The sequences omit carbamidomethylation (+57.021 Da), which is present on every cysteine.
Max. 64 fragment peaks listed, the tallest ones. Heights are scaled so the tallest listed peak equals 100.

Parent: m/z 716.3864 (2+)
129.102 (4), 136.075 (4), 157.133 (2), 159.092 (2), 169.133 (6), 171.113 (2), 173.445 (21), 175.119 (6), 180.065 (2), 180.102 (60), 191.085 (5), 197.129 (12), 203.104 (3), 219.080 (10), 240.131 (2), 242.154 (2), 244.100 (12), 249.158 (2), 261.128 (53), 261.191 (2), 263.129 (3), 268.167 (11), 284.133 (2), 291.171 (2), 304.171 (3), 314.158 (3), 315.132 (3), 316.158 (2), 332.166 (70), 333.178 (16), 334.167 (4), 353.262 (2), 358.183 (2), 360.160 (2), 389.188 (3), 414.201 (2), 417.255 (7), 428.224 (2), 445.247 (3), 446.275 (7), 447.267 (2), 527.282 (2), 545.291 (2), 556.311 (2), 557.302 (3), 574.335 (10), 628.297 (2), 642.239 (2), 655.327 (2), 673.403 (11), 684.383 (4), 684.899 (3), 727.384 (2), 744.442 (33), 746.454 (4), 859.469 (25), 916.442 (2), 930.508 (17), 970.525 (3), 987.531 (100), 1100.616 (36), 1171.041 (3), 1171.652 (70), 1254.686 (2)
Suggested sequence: IM[Oxidation]ALGADAVQLGTR [99%]
Elemental formula: C60H106N18O20S
Calculated monoisotopic mass: 1430.7551 Da
Share of listed intensity explained: 73%
Peak annotations:
171.113	LG internal
175.119	y1
191.085	M[Oxidation]A-CO internal
197.129	b2-CH4SO
219.080	M[Oxidation]A internal
242.154	QL internal
261.128	b2
268.167	b3-CH4SO
304.171	a3
314.158	b3-H2O
315.132	GADA internal
332.166	b3
389.188	M[Oxidation]ALG internal
414.201	DAVQ internal
417.255	a4
445.247	b4
446.275	y4
557.302	y5-NH3
574.335	y5
673.403	y6
744.442	y7
859.469	y8
930.508	y9
987.531	y10
1100.616	y11
1171.652	y12
1254.686	y13-CH4SO

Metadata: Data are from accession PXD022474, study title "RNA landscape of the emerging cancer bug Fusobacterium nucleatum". Sample: Fusobacterium nucleatum subsp. nucleatum ATCC 23726. Recorded for this sample: strain: ATCC 23726. Enzymatic digestion was performed using trypsin. The spectra come from Orbitrap Fusion, and fragmentation was by HCD.